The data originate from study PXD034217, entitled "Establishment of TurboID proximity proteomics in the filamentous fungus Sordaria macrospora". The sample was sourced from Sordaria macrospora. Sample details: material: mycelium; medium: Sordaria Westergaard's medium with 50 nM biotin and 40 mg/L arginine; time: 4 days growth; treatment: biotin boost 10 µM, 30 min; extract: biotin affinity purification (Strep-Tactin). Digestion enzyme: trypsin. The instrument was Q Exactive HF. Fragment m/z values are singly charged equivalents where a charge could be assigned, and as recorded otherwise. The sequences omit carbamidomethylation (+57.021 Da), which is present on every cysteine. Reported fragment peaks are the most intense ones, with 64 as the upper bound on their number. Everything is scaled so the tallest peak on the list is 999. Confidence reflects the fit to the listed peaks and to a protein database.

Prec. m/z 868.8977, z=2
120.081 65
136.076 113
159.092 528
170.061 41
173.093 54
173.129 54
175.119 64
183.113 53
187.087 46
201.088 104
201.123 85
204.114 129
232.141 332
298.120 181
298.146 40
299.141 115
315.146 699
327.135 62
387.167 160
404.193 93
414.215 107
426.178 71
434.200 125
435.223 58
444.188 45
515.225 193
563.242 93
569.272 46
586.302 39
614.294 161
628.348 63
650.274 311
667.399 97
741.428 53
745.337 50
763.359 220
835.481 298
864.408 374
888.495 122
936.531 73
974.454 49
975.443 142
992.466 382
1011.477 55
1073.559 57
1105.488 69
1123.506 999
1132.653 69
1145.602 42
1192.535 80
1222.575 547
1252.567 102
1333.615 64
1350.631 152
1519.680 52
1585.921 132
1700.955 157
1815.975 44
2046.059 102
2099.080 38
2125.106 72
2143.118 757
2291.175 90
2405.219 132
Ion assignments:
175.119: y1
232.141: y2
434.200: y4
563.242: y5
650.274: y6
763.359: y7
864.408: y8
992.466: y9
1123.506: y10
1222.575: y11
1350.631: y12
201.088: b2
387.167: b3
515.225: b4
614.294: b5
745.337: b6
975.443: y9-NH3
1105.488: y10-H2O
1333.615: y12-NH3
1519.680: y13-NH3
173.093: a2
586.302: a5
173.129: LS-CO internal
183.113: LS-H2O internal
201.123: LS internal
315.146: WQ internal
414.215: WQV internal
426.178: EWQ-H2O internal
444.188: EWQ internal
159.092: imm(W)
Top hit: AEWQVMQTLSESDGR [confident]
Molecular formula: C72H113N21O27S
Calculated mass: 1735.7835 Da
Precursor error: -1.6 ppm
Matched intensity: 63%
Bond coverage: 12 of 14
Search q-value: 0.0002